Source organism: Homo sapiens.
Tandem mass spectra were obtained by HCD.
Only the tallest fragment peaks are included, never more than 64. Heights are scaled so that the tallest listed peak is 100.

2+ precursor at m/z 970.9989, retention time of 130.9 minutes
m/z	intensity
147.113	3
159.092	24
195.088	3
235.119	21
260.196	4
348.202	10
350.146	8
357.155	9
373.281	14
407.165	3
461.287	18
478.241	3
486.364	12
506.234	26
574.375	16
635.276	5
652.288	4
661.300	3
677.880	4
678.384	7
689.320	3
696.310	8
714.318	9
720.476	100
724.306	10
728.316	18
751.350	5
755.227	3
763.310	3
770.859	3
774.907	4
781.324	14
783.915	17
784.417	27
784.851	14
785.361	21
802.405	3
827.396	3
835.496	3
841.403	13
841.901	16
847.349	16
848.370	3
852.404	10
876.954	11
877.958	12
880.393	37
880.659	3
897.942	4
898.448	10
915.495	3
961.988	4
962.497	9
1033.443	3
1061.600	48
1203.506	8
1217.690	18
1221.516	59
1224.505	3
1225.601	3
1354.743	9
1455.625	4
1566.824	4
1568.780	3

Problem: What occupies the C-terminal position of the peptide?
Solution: It is lysine (K).

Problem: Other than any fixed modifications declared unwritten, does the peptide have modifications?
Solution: None to report.

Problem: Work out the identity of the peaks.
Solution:
147.113	y1
159.092	imm. W
195.088	int(HG)
235.119	int(PH)
260.196	y2
348.202	int(PHL)
350.146	int(PDH)
357.155	b3-H2O
373.281	y3
407.165	int(PDHG)
461.287	int(PHLL)
486.364	y4
506.234	int(PDHGV)
677.880	y12++
689.320	int(PEDPHL)
696.310	a6
720.476	y6
724.306	b6
728.316	b13++
763.310	b7-H2O
774.907	y14-H2O++
781.324	b7
783.915	y14++
784.417	y14++ isotope
784.851	b14++
835.496	y7
841.403	b15++
841.901	b15++ isotope
852.404	a8
876.954	y15++
880.393	b8
897.942	b16++
961.988	parent-H2O++
962.497	parent-H2O++ isotope
1061.600	y9
1203.506	b11-H2O
1217.690	y11
1221.516	b11
1354.743	y12
1455.625	b13
1566.824	y14

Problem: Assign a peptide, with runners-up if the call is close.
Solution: TSWPDHGVPEDPHLLLK
Conf.: 0.99
Alternatives: n/a

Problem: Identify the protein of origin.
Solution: Receptor-type tyrosine-protein phosphatase C (PTPRC, P08575), residues 817 to 833.